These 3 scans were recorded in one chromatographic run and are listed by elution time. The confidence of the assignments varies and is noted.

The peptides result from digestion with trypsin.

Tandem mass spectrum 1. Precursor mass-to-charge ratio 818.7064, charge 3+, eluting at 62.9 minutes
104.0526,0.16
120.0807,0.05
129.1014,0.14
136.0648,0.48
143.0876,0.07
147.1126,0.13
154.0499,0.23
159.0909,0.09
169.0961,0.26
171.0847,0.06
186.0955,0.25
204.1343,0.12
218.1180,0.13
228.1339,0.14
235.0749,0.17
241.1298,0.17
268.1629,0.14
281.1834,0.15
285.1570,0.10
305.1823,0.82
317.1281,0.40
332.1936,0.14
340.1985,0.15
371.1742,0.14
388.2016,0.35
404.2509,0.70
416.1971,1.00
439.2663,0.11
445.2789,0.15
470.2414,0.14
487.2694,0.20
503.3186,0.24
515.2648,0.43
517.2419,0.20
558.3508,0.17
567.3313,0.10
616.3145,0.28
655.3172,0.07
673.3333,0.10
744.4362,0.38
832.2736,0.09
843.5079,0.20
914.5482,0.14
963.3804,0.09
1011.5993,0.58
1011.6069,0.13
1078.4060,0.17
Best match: SM(+15.99)PSDNSGGYNADMPAVWLLNAK (confidence 0.80); SMPSDNSGGYNADM(+15.99)PAVWLLNAK (confidence 0.05); anything else (confidence 0.15)
Fragment matches (best match): 104.0526 imm. M; 129.1014 y1-H2O; 147.1126 y1; 159.0909 imm. W; 235.0749 b2; 332.1936 y3; 445.2789 y4; 567.3313 internal-PAVWL; 744.4362 y6; 832.2736 b9-NH3; 843.5079 y7; 914.5482 y8; 1011.5993 y9

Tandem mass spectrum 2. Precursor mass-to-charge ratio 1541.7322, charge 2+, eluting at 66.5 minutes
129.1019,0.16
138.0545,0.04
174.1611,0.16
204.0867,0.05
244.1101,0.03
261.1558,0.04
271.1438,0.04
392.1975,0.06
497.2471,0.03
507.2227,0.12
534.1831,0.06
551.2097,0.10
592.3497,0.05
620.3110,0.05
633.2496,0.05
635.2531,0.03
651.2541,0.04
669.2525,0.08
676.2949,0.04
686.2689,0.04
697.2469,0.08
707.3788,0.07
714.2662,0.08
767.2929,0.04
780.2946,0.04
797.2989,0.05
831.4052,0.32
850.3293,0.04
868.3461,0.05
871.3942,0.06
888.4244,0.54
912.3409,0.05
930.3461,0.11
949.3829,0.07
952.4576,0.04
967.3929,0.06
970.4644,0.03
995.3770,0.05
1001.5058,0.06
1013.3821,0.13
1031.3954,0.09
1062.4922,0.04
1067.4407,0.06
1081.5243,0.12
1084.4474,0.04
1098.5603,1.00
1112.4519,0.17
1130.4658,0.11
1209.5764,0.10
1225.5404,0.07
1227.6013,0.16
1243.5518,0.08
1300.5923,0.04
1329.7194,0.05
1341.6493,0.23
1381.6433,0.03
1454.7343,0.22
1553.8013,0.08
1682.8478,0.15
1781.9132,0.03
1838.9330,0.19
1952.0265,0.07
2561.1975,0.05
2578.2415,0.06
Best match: YSGENYTDTVIGVEVLNEPLGPNIDMNK at M+1 (confidence 0.99)
Monoisotopic mass: 3080.4648 Da
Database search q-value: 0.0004
Fragment matches: 129.1019 y1-H2O; 261.1558 y2; 392.1975 y3; 507.2227 y4; 534.1831 b5-NH3; 551.2097 b5; 592.3497 internal-PLGPNI; 620.3110 y5; 697.2469 b6-NH3; 714.2662 b6; 831.4052 y7; 871.3942 y8-NH3; 888.4244 y8; 912.3409 b8-H2O; 930.3461 b8; 1001.5058 y9; 1013.3821 b9-H2O; 1031.3954 b9; 1081.5243 y10-NH3; 1098.5603 y10; 1112.4519 b10-H2O; 1130.4658 b10; 1225.5404 b11-H2O; 1227.6013 y11; 1243.5518 b11; 1341.6493 y12; 1381.6433 b13-H2O; 1454.7343 y13; 1553.8013 y14; 1682.8478 y15; 1781.9132 y16; 1838.9330 y17; 1952.0265 y18

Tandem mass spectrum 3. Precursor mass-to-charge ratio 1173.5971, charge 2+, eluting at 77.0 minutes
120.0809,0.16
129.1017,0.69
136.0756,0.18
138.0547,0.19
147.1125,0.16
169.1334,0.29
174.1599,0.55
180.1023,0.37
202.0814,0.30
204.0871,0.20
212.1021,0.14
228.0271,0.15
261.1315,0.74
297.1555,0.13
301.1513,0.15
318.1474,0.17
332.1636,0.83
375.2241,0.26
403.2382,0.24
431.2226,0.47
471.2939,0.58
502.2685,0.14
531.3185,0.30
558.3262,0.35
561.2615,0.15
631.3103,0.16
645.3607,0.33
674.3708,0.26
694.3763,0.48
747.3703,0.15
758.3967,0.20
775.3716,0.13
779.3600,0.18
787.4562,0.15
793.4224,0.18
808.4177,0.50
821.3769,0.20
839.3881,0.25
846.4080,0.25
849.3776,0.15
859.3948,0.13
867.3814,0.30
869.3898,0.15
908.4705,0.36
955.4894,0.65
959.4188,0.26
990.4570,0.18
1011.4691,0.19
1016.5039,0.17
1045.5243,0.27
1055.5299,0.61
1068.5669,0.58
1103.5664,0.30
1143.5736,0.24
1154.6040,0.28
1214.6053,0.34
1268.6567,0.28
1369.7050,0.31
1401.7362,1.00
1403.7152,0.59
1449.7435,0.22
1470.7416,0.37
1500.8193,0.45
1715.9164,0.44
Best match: IM(+15.99)AVAESQVFSVLFYSSPNLK (confidence 0.90)
Monoisotopic mass: 2345.1977 Da
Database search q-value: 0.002
Fragment matches: 120.0809 imm. F; 129.1017 y1-H2O; 136.0756 imm. Y; 147.1125 y1; 261.1315 b2; 318.1474 internal-M(+15.99)AV; 332.1636 b3; 471.2939 y4; 502.2685 b5; 558.3262 y5; 631.3103 b6; 645.3607 y6; 808.4177 y7; 846.4080 b8; 955.4894 y8; 1068.5669 y9; 1401.7362 y12; 1500.8193 y13; 1715.9164 y15